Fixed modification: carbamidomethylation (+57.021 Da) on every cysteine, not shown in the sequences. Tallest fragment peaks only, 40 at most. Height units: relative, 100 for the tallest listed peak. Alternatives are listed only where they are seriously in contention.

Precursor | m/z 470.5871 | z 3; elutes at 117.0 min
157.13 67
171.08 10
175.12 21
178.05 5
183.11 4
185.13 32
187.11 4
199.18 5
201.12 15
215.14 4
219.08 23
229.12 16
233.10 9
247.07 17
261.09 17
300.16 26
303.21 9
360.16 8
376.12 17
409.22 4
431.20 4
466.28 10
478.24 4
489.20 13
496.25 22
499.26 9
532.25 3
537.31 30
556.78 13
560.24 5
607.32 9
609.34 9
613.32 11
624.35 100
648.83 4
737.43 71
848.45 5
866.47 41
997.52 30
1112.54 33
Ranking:
- LALDMEISAYRK	high, 99%
Calculated mass: 1408.7384 Da; Error: +0.7 ppm; Bond coverage: 10 of 11; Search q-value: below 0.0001; Precursor neutral mass: 1408.739 Da; Order not fixed by the main ion series: R11-K12
Matched peaks: 624.35 = y5 | 737.43 = y6 | 157.13 = a2 | 866.47 = y7 | 1112.54 = y9 | 185.13 = b2 | 537.31 = y4 | 997.52 = y8 | 300.16 = int(ALD) | 219.08 = int(DM-CO) | 261.09 = int(ME) | 376.12 = int(DME) | 247.07 = int(DM) | 229.12 = int(LD) | 201.12 = int(IS) | 489.20 = int(LDME) | 556.78 = y9++ | 613.32 = y10++ | 466.28 = y3 | 499.26 = y8++ | 233.10 = int(ME-CO) | 303.21 = y2 | 607.32 = y5-NH3 | 360.16 = int(LDM) | 848.45 = y7-H2O | 478.24 = int(SAYR) | 183.11 = int(IS-H2O) | 648.83 = y11++ | 431.20 = int(ALDM)

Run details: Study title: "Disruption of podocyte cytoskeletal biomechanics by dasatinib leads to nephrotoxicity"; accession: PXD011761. The sample was sourced from Mus musculus. Sample details: strain: conditionally immortalized mouse podocyte line; material: differentiated podocytes (cultured cells); treatment: dasatinib; dose: 2 µM; time: 1 h treatment; extract: phosphotyrosine immunoprecipitation, in-gel trypsin digest. The proteins were cleaved with trypsin. The experiment used Q Exactive as its mass spectrometer.